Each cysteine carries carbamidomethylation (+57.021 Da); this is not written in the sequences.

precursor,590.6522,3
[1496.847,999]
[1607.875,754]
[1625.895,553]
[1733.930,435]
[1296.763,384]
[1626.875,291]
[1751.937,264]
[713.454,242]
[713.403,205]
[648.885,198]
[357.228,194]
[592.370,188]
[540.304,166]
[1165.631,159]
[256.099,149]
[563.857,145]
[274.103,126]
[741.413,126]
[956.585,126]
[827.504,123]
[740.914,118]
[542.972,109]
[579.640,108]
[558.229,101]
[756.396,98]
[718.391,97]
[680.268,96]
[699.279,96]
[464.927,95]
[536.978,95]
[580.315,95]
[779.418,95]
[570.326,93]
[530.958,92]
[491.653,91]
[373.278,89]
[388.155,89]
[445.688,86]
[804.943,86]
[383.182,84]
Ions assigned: 274.103 (b3+), 357.228 (y6++), 373.278 (y3+), 648.885 (y12++), 713.403 (y13++), 713.454 (y6+), 804.943 (y15-NH3++), 827.504 (y7+), 1296.763 (y12+), 1496.847 (y14+), 1607.875 (y15-H2O+), 1625.895 (y15+)
Leading candidate: GSEAENGAVKNPDKIIK - 90%
Mods: none
Intensity explained: 51%
Bond coverage: 7 of 16
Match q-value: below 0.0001
Measured neutral mass: 1768.935 Da
Order taken from the database: G1-S2, N6-K10, P12-K14, I15-K17

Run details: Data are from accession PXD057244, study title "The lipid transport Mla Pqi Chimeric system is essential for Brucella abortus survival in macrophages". The sample was sourced from Brucella abortus. The sample: material: cell lysate; extract: Strep-tag affinity pull-down of MpcA (MagStrep XT beads). The enzyme used for digestion was trypsin. Data acquired on timsTOF Pro.